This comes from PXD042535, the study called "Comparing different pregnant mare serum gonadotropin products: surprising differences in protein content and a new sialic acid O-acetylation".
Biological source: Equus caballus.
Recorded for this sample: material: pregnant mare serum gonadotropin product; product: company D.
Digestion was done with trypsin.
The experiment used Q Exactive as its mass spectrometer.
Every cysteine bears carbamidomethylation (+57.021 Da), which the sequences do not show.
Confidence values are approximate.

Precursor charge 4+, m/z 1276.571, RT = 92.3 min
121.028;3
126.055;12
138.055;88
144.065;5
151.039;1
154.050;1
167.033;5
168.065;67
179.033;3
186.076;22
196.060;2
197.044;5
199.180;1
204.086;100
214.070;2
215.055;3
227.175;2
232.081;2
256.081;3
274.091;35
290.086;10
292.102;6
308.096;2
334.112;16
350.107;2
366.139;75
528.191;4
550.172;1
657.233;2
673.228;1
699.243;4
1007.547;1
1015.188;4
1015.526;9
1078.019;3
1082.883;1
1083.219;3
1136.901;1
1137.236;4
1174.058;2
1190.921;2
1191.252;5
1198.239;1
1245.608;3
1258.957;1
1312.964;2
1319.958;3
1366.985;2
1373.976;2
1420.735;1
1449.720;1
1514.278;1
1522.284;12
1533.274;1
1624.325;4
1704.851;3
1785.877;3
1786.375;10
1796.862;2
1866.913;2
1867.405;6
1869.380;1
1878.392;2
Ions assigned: none
Candidate sequences: unassigned